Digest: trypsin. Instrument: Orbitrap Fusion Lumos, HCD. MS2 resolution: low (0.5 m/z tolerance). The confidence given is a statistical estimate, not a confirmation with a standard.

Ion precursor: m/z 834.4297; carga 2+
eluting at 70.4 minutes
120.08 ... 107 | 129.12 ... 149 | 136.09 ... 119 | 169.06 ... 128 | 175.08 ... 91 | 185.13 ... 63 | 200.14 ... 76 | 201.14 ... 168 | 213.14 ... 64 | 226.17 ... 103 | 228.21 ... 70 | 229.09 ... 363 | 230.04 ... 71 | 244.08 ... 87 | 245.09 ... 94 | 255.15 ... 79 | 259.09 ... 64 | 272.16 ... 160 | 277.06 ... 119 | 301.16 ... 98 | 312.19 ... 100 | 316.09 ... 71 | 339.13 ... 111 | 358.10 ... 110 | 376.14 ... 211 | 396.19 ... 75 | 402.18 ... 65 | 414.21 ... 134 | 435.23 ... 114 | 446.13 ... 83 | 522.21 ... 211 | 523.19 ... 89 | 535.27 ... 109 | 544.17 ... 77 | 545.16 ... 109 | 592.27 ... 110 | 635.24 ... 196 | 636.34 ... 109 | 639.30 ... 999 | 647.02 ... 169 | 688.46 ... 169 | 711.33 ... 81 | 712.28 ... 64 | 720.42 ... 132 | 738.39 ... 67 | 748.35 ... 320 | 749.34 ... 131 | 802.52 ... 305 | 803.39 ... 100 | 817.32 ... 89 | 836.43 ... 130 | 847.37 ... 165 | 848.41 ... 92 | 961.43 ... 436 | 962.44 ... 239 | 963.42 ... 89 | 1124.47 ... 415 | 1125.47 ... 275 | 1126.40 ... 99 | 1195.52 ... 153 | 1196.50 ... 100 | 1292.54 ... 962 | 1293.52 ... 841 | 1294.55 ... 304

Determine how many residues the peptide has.
Its length is 14 residues.

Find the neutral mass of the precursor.
Subtract 1.00728 from the m/z and multiply the result by 2: 1666.845 Da.

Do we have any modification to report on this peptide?
Yes. What should be reported: oxidation on M3.

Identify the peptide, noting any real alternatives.
VEM[Oxidation]PAYNVLLSYPR
Probability correct: 0.99

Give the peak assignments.
136.09 (Imm-Y) | 175.08 (y1) | 201.14 (a2) | 229.09 (b2) | 255.15 (y2-NH3) | 272.16 (y2) | 358.10 (b3-H2O) | 376.14 (b3) | 435.23 (y3) | 522.21 (y4) | 523.19 (y4 M+1) | 544.17 (b5) | 635.24 (y5) | 647.02 (y11 2+) | 720.42 (y12 2+) | 748.35 (y6) | 749.34 (y6 M+1) | 847.37 (y7) | 848.41 (y7 M+1) | 961.43 (y8) | 962.44 (y8 M+1) | 1124.47 (y9) | 1125.47 (y9 M+1) | 1195.52 (y10) | 1196.50 (y10 M+1) | 1292.54 (y11) | 1293.52 (y11 M+1)

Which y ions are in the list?
y1, y2, y3, y4, y5, y6, y7, y8, y9, y10, y11 and y12.

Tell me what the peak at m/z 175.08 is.
m/z 175.08 is assigned as y1, that is, the last residue (R), charge 1+.

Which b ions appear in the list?
b2, b3 and b5.

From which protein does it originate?
glutamate carboxypeptidase II (A0A913YJ44), residues 122 to 135; number of other genes with the same peptide: 1.